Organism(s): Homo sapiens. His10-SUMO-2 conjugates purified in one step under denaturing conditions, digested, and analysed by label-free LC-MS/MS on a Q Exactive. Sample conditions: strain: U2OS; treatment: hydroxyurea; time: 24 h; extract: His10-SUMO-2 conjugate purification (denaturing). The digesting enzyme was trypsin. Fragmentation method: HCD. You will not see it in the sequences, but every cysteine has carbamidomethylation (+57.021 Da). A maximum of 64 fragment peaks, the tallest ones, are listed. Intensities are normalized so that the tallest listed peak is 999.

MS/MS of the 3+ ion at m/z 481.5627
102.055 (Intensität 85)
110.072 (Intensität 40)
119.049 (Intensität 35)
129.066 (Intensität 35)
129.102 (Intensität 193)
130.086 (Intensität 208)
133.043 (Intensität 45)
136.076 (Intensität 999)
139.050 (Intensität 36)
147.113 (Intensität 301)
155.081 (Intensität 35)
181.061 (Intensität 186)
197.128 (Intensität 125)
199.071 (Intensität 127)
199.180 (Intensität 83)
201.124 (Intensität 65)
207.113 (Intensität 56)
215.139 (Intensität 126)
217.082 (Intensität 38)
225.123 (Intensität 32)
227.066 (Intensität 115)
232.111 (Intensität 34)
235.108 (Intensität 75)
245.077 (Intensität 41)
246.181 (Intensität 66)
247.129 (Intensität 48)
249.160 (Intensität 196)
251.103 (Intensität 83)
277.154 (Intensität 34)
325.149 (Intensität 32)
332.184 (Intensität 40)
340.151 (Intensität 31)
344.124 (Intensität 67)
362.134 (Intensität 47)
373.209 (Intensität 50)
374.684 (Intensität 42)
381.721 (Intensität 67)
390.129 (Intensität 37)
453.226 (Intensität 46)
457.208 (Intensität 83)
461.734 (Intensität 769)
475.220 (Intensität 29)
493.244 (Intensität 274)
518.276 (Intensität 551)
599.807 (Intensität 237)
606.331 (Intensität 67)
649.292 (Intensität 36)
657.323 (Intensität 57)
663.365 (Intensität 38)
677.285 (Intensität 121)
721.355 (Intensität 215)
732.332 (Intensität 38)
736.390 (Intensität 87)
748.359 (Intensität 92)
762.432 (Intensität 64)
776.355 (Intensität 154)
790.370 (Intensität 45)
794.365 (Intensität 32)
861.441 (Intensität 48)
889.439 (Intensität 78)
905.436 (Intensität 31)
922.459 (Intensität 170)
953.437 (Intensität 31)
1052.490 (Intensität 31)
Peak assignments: {"y1": 147.113, "y2": 246.181, "y5": 663.365, "y5++": 332.184, "y6": 762.432, "y6++": 381.721, "y7": 922.459, "y7++": 461.734, "y8++": 518.276, "y9++": 599.807, "y10++": 657.323, "b2": 245.077, "y1-H2O": 129.102, "y1-NH3": 130.086, "y6-NH3++": 373.209, "y7-NH3": 905.436, "b2-H2O": 227.066, "b3-H2O": 390.129, "a1": 102.055, "a2": 217.082, "int TV": 201.124, "int YI-CO": 249.160, "int YI": 277.154, "immonium C(cam)": 133.043, "immonium Y": 136.076}
Putative peptide: EDYICVRCTVK (confidence 99%)
Modifications: only the fixed ones
Cleavages seen: 8 of 10
Protein match: Lysine-specific demethylase 5B (KDM5B, Q9UGL1)
Neutral mass: 1441.666 Da